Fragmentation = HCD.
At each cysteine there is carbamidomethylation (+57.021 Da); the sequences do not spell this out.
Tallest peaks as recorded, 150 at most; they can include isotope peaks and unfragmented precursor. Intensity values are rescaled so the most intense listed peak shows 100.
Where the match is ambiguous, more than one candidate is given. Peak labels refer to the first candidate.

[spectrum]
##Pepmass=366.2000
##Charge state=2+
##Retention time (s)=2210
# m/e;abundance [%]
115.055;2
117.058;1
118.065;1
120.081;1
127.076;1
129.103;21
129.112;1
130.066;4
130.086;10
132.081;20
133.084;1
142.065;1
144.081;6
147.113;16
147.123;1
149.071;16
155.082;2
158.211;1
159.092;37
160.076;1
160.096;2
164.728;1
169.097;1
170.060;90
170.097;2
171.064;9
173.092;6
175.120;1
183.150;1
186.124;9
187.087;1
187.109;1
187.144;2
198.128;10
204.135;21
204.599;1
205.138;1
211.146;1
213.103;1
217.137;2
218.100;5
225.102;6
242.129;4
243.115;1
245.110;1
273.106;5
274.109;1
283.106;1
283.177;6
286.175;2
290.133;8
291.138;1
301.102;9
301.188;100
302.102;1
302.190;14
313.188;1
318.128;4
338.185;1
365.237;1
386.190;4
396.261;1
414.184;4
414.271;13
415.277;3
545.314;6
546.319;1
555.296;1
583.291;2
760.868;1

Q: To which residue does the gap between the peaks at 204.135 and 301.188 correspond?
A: A difference of 97.053 is observed; it matches proline (P), residue mass 97.053.

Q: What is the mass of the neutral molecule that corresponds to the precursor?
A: In daltons, 730.385, from (m/z − 1.00728) × 2.

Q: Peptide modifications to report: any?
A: No modification to report.

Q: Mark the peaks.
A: 129.103 is y(1)-H2O; 130.086 is y(1)-NH3; 147.113 is y(1); 155.082 is internal-PG; 159.092 is W immonium; 160.096 is W immonium+i; 183.150 is internal-IP-CO; 186.124 is y(2)-H2O; 187.109 is y(2)-NH3; 204.135 is y(2); 205.138 is y(2)+i; 211.146 is internal-IP; 283.177 is y(3)-H2O; 290.133 is a(2); 291.138 is a(2)+i; 301.188 is y(3); 302.190 is y(3)+i; 318.128 is b(2); 396.261 is y(4)-H2O; 414.271 is y(4); 415.277 is y(4)+i; 545.314 is y(5); 546.319 is y(5)+i

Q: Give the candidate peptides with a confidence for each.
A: WMIPGK - 99%

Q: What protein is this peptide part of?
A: Succinyl-CoA:3-ketoacid coenzyme A transferase 1, mitochondrial (OXCT1, P55809), residues 413 to 418; the same sequence is also encoded elsewhere (other genes: 1).